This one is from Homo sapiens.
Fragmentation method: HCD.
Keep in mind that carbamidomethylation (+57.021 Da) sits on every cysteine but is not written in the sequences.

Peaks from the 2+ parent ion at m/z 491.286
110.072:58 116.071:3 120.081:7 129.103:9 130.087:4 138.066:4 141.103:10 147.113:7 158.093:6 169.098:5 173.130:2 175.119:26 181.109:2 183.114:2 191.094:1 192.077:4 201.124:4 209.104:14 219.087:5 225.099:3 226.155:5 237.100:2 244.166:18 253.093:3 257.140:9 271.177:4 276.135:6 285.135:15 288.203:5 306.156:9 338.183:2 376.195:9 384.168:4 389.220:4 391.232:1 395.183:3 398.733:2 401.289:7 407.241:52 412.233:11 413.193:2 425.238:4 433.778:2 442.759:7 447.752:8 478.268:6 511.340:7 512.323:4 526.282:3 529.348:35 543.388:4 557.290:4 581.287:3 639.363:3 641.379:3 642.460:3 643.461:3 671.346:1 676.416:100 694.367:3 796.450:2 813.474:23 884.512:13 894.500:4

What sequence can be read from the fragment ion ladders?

The precursor ion at m/z 491.286 carries charge 2+, so its neutral mass is 980.557 Da.

y-ion ladder, read starting at the C-terminus, from H2O plus a proton (19.018):
y1 175.119: +156.101 = R
y2 288.203: +113.084 = L/I
y3 401.289: +113.086 = L/I
y4 529.348: +128.059 = Q
y5 676.416: +147.068 = F
y6 813.474: +137.058 = H
y7 884.512: +71.038 = A
What remains between the final y ion and the whole peptide (MH+)? 97.05 = P

b-ion series, N-terminus onward, starting at 1.007 (a proton):
b2 169.098: +168.091 = tentatively A + P, order unknown
b3 306.156: +137.058 = H
b5 581.287: +275.131 = tentatively F + Q, or K + M(+15.99), order unknown
b6 694.367: +113.080 = L/I
The last b ion falls 269.19 short of MH+ minus water, which corresponds to tentatively L/I + R, order unknown

Peptide match PAHFQLLR; calc. mass 980.556 Da. The mass differences alone cannot distinguish L from I.

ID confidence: near certain, 99%
What each peak is: immonium H = 110.07, immonium F = 120.08, a2 = 141.10, y1-NH3 = 158.09, b2 = 169.10, y1 = 175.12, internal-AH-CO = 181.11, internal-AH = 209.10, internal-HF-CO = 257.14, y2-NH3 = 271.18, internal-FQ = 276.14, internal-HF = 285.14, y2 = 288.20, b3 = 306.16, internal-FQL = 389.22, y3 = 401.29, y6^2 = 407.24, internal-HFQ = 413.19, y7^2 = 442.76, y4-H2O = 511.34, y4-NH3 = 512.32, internal-HFQL = 526.28, y4 = 529.35, b5 = 581.29, y5 = 676.42, b6 = 694.37, y6-NH3 = 796.45, y6 = 813.47, y7 = 884.51